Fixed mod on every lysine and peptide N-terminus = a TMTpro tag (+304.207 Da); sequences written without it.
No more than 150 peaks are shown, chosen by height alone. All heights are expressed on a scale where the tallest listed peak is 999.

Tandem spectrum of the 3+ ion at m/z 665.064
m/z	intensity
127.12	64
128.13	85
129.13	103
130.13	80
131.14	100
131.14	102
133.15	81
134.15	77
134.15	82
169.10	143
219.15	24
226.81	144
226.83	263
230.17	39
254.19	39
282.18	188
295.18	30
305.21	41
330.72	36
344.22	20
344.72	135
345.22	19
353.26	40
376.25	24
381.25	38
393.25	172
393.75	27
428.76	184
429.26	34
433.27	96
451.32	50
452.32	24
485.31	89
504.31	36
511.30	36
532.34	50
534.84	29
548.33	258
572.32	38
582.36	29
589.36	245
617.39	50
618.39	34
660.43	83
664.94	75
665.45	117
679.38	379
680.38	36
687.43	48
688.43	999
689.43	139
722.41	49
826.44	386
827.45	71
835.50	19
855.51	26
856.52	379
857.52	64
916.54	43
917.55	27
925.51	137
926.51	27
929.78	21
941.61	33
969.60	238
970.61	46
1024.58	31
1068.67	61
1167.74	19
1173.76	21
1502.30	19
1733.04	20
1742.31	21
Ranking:
#1 QVGVPALVVFMN[-17.0265]K, 0.75
#2 something unlisted, 0.25
Measured neutral mass: 1992.170 Da
Marked peaks: reporter at 127.12, reporter at 128.13, reporter at 129.13, reporter at 130.13, reporter at 131.14, reporter at 131.14, reporter at 133.15, reporter at 134.15, reporter at 134.15, PA internal at 169.10, PAL internal at 282.18, tag ion at 305.21, VPAL internal at 381.25, b(1)+ at 433.27, y(1)+ at 451.32, y(1)+ 13C at 452.32, b(2)+ at 532.34, y(2)+ at 548.33, b(3)+ at 589.36, a(4)+ at 660.43, y(3)+ at 679.38, y(3)+ 13C at 680.38, b(4)+ at 688.43, b(4)+ 13C at 689.43, y(4)+ at 826.44, y(4)+ 13C at 827.45, b(6)+ at 856.52, b(6)+ 13C at 857.52, y(5)+ at 925.51, y(5)+ 13C at 926.51, a(7)+ at 941.61, b(7)+ at 969.60, b(7)+ 13C at 970.61, y(6)+ at 1024.58, b(8)+ at 1068.67, b(9)+ at 1167.74

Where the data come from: Digested with trypsin. The experiment used Orbitrap Fusion Lumos as its mass spectrometer.